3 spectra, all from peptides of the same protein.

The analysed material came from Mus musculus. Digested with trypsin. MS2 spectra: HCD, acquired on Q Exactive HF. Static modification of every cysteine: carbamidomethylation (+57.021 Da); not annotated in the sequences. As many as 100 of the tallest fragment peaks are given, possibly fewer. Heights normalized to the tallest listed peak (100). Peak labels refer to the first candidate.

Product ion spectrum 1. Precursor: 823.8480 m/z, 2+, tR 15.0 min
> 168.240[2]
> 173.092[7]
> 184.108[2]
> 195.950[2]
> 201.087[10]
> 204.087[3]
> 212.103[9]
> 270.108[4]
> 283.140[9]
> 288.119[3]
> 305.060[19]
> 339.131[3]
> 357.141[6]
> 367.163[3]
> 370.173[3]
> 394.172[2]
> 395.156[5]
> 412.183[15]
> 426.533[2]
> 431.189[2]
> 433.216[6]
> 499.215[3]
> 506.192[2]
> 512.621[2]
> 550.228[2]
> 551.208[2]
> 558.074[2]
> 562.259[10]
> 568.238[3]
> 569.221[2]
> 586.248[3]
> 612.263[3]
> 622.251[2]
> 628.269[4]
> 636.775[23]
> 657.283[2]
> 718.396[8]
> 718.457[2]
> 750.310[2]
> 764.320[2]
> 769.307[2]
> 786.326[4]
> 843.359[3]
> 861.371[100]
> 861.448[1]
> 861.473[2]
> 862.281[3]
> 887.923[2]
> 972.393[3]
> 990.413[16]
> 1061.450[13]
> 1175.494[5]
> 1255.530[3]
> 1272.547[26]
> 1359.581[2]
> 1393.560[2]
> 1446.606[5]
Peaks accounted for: [(433.22, "y4"), (562.26, "y5"), (764.32, "y7"), (861.37, "y8"), (431.19, "y8^2+"), (990.41, "y9"), (1061.45, "y10"), (1175.49, "y11"), (1272.55, "y12"), (636.78, "y12^2+"), (1359.58, "y13"), (1446.61, "y14"), (201.09, "b2"), (288.12, "b3"), (586.25, "b6"), (657.28, "b7"), (786.33, "b8"), (843.36, "y8-18"), (1255.53, "y12-17"), (628.27, "y12-17^2+"), (270.11, "b3-18"), (357.14, "b4-18"), (568.24, "b6-18"), (569.22, "b6-17"), (769.31, "b8-17"), (173.09, "a2"), (184.11, "internal PN-28"), (212.10, "internal PN"), (283.14, "internal PNA"), (370.17, "internal SPNA"), (412.18, "internal PNAE")]
Assignment: AESSPNAEPSDEGNSR 0.99

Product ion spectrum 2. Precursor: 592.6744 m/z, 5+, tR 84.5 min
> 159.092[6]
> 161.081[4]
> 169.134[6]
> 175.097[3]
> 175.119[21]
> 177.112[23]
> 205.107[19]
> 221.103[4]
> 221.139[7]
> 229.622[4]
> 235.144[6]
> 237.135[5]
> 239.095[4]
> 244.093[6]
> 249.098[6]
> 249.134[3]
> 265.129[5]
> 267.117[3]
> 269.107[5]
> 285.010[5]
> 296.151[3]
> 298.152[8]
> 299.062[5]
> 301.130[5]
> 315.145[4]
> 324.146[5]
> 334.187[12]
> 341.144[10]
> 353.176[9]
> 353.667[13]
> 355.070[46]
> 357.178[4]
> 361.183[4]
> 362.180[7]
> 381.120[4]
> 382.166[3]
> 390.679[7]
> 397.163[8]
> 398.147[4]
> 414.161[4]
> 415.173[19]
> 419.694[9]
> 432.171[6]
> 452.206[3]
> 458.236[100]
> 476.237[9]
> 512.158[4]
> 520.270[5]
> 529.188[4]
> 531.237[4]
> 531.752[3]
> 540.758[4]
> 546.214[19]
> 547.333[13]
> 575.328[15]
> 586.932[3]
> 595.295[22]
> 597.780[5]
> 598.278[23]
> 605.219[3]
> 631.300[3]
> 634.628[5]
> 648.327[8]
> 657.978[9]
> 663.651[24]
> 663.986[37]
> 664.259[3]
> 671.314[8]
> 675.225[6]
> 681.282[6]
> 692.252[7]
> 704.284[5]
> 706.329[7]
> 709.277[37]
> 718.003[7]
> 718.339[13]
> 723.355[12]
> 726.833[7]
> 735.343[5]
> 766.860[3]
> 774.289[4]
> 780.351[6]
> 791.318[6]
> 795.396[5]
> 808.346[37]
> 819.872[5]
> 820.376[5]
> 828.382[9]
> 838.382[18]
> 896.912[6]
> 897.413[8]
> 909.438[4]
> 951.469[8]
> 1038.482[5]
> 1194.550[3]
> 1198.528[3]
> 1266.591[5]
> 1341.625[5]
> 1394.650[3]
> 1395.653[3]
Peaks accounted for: [(175.12, "y1"), (361.18, "y3"), (458.24, "y4"), (229.62, "y4^2+"), (595.30, "y5"), (298.15, "y5^2+"), (723.36, "y6"), (362.18, "y6^2+"), (838.38, "y7"), (419.69, "y7^2+"), (951.47, "y8"), (476.24, "y8^2+"), (540.76, "y9^2+"), (1194.55, "y10"), (597.78, "y10^2+"), (1341.63, "y11"), (671.31, "y11^2+"), (735.34, "y12^2+"), (828.38, "y13^2+"), (896.91, "y14^2+"), (598.28, "y14^3+"), (631.30, "y15^3+"), (663.65, "y16^3+"), (718.00, "y17^3+"), (415.17, "b3"), (546.21, "b4"), (709.28, "b5"), (808.35, "b6"), (706.33, "y6-17"), (353.18, "y6-18^2+"), (353.67, "y6-17^2+"), (820.38, "y7-18"), (531.75, "y9-18^2+"), (726.83, "y12-17^2+"), (819.87, "y13-17^2+"), (397.16, "b3-18"), (398.15, "b3-17"), (529.19, "b4-17"), (692.25, "b5-17"), (791.32, "b6-17"), (681.28, "a5"), (780.35, "a6"), (237.14, "internal VH"), (244.09, "internal NE"), (269.11, "internal HM"), (296.15, "internal HW-28"), (301.13, "internal YH"), (315.15, "internal WQ"), (324.15, "internal HW"), (334.19, "internal PVH"), (357.18, "internal NEL"), (432.17, "internal YHM"), (452.21, "internal HWQ"), (520.27, "internal PVHW"), (531.24, "internal HMYV"), (648.33, "internal PVHWQ"), (795.40, "internal PVHWQF"), (159.09, "Imm-W"), (663.99, "y16^3+ isotope"), (718.34, "y17^3+ isotope"), (897.41, "y14^2+ isotope")]
Assignment: NYHMYVYPVHWQFNELDQHPADR 0.99

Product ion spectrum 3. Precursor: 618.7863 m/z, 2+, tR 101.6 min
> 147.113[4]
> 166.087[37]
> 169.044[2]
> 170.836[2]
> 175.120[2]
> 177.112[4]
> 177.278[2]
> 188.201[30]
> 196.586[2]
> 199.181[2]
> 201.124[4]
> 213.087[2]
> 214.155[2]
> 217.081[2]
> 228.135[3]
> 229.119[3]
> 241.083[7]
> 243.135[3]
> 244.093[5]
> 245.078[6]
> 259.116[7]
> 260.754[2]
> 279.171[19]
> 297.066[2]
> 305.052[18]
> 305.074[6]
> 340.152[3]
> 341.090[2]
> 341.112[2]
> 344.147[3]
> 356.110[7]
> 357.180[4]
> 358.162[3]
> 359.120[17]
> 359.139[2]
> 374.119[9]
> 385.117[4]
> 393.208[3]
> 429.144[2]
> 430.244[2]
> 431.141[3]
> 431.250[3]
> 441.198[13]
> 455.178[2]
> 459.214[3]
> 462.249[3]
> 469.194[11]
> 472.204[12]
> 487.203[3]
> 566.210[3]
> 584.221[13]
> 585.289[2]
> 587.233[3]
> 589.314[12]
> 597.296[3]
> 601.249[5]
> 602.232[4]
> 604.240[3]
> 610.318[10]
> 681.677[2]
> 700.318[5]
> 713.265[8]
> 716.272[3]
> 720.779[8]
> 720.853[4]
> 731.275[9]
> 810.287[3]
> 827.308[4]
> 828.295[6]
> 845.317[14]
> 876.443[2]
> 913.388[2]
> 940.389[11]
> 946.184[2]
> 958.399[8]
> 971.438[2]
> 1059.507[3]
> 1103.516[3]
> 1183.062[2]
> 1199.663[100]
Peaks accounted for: [(166.09, "y1"), (279.17, "y2"), (374.12, "b3"), (487.20, "b4"), (602.23, "b5"), (731.28, "b6"), (845.32, "b7"), (958.40, "b8"), (241.08, "b2-18"), (356.11, "b3-18"), (469.19, "b4-18"), (584.22, "b5-18"), (713.27, "b6-18"), (827.31, "b7-18"), (828.30, "b7-17"), (940.39, "b8-18"), (340.15, "internal EDI-18"), (341.11, "internal DEN-18"), (344.15, "internal DID"), (357.18, "internal ENL"), (358.16, "internal EDI"), (359.12, "internal DEN"), (472.20, "internal IDEN")]
Assignment: EEDIDENLLF 0.99

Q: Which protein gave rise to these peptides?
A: SPARC-like protein 1 (Sparcl1, P70663).

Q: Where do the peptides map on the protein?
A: AESSPNAEPSDEGNSR (397-412), NYHMYVYPVHWQFNELDQHPADR (570-592), EEDIDENLLF (641-650).

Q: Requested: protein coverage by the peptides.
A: Covered: 49 of 650 residues = 8%.